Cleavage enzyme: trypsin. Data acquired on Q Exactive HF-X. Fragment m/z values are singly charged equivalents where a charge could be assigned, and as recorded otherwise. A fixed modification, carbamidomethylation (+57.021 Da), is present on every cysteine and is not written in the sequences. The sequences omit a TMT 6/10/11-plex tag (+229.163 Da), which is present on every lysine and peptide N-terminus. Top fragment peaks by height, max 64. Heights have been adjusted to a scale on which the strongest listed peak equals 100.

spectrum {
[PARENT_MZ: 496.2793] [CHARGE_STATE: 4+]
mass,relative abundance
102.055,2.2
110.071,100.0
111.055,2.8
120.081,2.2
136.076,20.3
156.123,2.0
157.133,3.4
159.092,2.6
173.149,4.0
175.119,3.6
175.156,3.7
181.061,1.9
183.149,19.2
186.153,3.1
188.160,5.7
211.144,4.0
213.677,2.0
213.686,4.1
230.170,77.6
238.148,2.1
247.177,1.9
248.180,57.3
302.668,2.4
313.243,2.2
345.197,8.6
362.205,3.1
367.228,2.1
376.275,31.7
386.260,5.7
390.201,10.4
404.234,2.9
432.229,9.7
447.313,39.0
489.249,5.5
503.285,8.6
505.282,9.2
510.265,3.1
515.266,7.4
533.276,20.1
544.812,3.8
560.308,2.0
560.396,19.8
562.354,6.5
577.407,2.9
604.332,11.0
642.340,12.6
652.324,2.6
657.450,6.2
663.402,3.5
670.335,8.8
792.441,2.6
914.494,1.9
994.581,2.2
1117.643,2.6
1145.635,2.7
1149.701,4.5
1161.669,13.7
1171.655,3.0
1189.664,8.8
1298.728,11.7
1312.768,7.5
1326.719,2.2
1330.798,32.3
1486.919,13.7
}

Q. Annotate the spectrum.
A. immonium E = 102.055, immonium H = 110.071, immonium Y = 136.076, immonium W = 159.092, intact tag = 230.170, b1 = 345.197, y1 = 376.275, a2 = 404.234, b2 = 432.229, a3 = 505.282, b3-H2O = 515.266, b3 = 533.276, y2 = 562.354, a4 = 642.340, b4-H2O = 652.324, y3 = 663.402, b4 = 670.335, y4 = 792.441, y5 = 1149.701, y6 = 1312.768

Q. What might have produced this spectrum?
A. DSTHYKETWK
Probability correct: 99%
Other contenders: none found

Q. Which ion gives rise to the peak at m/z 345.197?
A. The m/z 345.197 peak is b1, meaning the first residue (D), charge 1+.

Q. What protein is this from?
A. Aldo-keto reductase family 1 member A1 (AKR1A1, P14550), residues 136 to 145.